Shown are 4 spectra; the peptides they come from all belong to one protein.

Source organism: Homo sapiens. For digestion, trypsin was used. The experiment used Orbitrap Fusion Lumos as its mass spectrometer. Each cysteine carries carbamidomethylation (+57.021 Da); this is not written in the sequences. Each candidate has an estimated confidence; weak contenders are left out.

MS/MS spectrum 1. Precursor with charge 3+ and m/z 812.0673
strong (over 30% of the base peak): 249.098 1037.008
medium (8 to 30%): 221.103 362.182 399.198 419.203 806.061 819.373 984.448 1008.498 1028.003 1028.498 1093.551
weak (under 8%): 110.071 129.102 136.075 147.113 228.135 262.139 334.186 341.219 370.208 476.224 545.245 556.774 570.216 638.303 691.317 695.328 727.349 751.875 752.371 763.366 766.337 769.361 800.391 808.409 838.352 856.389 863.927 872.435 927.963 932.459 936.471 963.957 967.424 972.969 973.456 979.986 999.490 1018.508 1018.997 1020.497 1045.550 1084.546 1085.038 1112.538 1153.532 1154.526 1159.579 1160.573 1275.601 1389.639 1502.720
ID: (-17.03)-QHLGGSQQLLNYKQEGRDHDK [0.99]
Assigned peaks: 110.07 (H immonium), 129.10 (y1-18), 136.08 (Y immonium), 147.11 (y1), 221.10 (a2), 228.14 (internal-LN), 249.10 (b2), 262.14 (y2), 334.19 (a3), 341.22 (internal-LLN), 362.18 (b3), 370.21 (internal-QQL), 399.20 (y3), 419.20 (b4), 476.22 (b5), 545.25 (b6-18), 556.77 (y9^2+), 638.30 (y10^2+), 691.32 (b7), 695.33 (y11^2+), 727.35 (y6), 751.88 (y12^2+), 752.37 (y12^2+ iso1), 806.06 (p-18^3+), 808.41 (y13^2+), 819.37 (b8), 856.39 (y7), 863.93 (y14-17^2+), 872.44 (y14^2+), 927.96 (y15-17^2+), 932.46 (b9), 936.47 (y15^2+), 967.42 (y8-17), 979.99 (y16^2+), 984.45 (y8), 999.49 (y17-18^2+), 1008.50 (y17^2+), 1018.51 (b18^2+), 1028.00 (y18-18^2+), 1028.50 (y18-18^2+ iso1), 1037.01 (y18^2+), 1045.55 (b10), 1084.55 (y19-18^2+), 1085.04 (y19-17^2+), 1093.55 (y19^2+), 1112.54 (y9), 1159.58 (b11), 1160.57 (b11 iso1), 1275.60 (y10), 1389.64 (y11), 1502.72 (y12)

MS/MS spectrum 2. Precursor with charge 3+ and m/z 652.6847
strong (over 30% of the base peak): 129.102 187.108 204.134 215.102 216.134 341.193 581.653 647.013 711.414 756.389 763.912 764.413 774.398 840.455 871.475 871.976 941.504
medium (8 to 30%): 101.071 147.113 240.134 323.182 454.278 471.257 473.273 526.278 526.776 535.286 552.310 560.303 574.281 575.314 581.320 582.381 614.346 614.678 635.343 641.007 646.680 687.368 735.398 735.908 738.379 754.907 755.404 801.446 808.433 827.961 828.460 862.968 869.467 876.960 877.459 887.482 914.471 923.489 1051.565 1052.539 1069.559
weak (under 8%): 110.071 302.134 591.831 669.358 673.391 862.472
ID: DVSKGSISIQTEEKIHGK [0.99]
Assigned peaks: 101.07 (Q immonium), 110.07 (H immonium), 129.10 (y1-18), 147.11 (y1), 187.11 (a2), 204.13 (y2), 215.10 (b2), 216.13 (internal-SK), 302.13 (b3), 323.18 (y3-18), 341.19 (y3), 454.28 (y4), 471.26 (y8^2+), 526.28 (y9-18^2+), 526.78 (y9-17^2+), 535.29 (y9^2+), 552.31 (y15^3+), 574.28 (b6), 581.32 (y16^3+), 581.65 (y16^3+ iso1), 591.83 (y10^2+), 614.35 (y17^3+), 614.68 (y17^3+ iso1), 635.34 (y11^2+), 646.68 (p-18^3+), 647.01 (p-17^3+), 669.36 (b7-18), 687.37 (b7), 711.41 (y6), 735.40 (y13^2+), 754.91 (y14-18^2+), 755.40 (y14-17^2+), 756.39 (b8-18), 763.91 (y14^2+), 764.41 (y14^2+ iso1), 774.40 (b8), 808.43 (b15^2+), 827.96 (y15^2+), 828.46 (y15^2+ iso1), 840.46 (y7), 862.47 (y16-18^2+), 862.97 (y16-17^2+), 869.47 (b9-18), 871.48 (y16^2+), 871.98 (y16^2+ iso1), 876.96 (b16^2+), 877.46 (b16^2+ iso1), 887.48 (b9), 923.49 (y8-18), 941.50 (y8), 1052.54 (y9-17), 1069.56 (y9)

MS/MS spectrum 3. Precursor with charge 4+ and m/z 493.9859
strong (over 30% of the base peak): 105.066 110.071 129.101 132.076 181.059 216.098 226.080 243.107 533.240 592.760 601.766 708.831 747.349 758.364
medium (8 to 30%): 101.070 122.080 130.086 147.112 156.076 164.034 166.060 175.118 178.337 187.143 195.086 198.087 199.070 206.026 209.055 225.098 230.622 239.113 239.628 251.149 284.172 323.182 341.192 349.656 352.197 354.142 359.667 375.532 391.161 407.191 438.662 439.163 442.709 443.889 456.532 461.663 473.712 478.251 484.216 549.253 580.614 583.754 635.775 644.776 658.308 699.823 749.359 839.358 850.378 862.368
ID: SQNQVTIHSQDQEHGHK [0.99]
Assigned peaks: 101.07 (Q immonium), 110.07 (H immonium), 129.10 (y1-18), 130.09 (y1-17), 147.11 (y1), 195.09 (internal-HG), 198.09 (b2-18), 199.07 (b2-17), 216.10 (b2), 225.10 (internal-HS), 239.63 (y4^2+), 243.11 (internal-QN), 251.15 (internal-IH), 284.17 (y2), 323.18 (y3-18), 341.19 (y3), 352.20 (internal-TIH), 359.67 (y6-17^2+), 478.25 (y4), 533.24 (y9^2+), 592.76 (y10-18^2+), 601.77 (y10^2+), 658.31 (b6), 699.82 (y12-18^2+), 708.83 (y12^2+), 749.36 (y13-18^2+), 758.36 (y13^2+), 850.38 (y7)

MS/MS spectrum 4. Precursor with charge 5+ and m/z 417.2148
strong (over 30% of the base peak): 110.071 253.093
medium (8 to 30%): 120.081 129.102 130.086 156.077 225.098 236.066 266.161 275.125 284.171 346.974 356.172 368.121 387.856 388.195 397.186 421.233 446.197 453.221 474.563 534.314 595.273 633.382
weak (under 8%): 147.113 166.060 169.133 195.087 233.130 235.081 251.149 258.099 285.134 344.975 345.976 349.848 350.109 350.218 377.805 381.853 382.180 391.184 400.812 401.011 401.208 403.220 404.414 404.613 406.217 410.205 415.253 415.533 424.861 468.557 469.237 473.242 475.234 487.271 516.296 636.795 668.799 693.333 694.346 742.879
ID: DHDKSKGHFHM(+15.99)IVIHHK [0.99]
Assigned peaks: 110.07 (H immonium), 120.08 (F immonium), 129.10 (y1-18), 130.09 (y1-17), 147.11 (y1), 195.09 (b5^3+), 225.10 (a2), 235.08 (b2-18), 251.15 (internal-IH), 253.09 (b2), 266.16 (y2-18), 275.13 (internal-HH), 284.17 (y2), 285.13 (internal-HF), 350.11 (b3-18), 350.22 (internal-VIH), 356.17 (b6^2+), 368.12 (b3), 397.19 (b10^3+), 403.22 (y3-18), 404.41 (p-64^5+), 404.61 (p-64^5+ iso1), 421.23 (y3), 446.20 (b11^3+), 453.22 (b8^2+), 534.31 (y4), 595.27 (b10^2+), 633.38 (y5), 668.80 (b11^2+), 693.33 (b6-18)

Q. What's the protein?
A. Semenogelin-2 (SEMG2, Q02383).

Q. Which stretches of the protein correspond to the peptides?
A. QHLGGSQQLLNYKQEGRDHDK (98-118), DHDKSKGHFHMIVIHHK (115-131), DVSKGSISIQTEEKIHGK (308-325), SQNQVTIHSQDQEHGHK (326-342).

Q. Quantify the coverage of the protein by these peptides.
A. The peptides include 69 of the 582 residues of the protein (12%).